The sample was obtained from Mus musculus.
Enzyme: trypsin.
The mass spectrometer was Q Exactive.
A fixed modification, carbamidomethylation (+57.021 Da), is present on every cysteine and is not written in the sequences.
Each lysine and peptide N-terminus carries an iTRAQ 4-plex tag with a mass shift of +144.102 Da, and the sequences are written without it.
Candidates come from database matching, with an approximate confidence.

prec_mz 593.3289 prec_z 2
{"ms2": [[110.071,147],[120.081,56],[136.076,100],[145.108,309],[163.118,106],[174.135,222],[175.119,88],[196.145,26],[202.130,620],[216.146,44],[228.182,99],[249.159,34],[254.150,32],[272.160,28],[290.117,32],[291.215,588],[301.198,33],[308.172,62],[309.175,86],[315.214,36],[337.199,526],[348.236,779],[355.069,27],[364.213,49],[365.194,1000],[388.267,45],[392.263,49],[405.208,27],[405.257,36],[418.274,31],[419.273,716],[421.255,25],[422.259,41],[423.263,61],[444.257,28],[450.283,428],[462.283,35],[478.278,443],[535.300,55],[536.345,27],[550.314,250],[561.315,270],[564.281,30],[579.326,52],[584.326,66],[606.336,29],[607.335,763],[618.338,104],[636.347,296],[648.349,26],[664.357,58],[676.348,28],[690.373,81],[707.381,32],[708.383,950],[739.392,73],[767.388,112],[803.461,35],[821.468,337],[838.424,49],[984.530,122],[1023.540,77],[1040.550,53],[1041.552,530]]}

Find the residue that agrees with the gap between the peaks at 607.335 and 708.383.
Here the gap is 101.048, a match for threonine (T) with its residue mass of 101.048.

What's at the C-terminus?
Lysine (K).

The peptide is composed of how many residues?
Peptide length = 9 residues.

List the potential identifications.
#1 GYLTGMAGK - 99%

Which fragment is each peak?
imm(Y)	136.076
tag ion	145.108
a1	174.135
b1	202.130
internal LTG-H2O	254.150
internal LTG	272.160
internal TGM	290.117
y1	291.215
a2	337.199
y2	348.236
b2	365.194
y3	419.273
a3	450.283
b3	478.278
y4	550.314
b4-H2O	561.315
b4	579.326
p-H2O++	584.326
y5	607.335
b5-H2O	618.338
b5	636.347
y6-H2O	690.373
y6	708.383
a6	739.392
b6	767.388
y7-H2O	803.461
y7	821.468
b7	838.424
y8	984.530

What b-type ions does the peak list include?
b1, b2, b3, b4, b5, b6 and b7.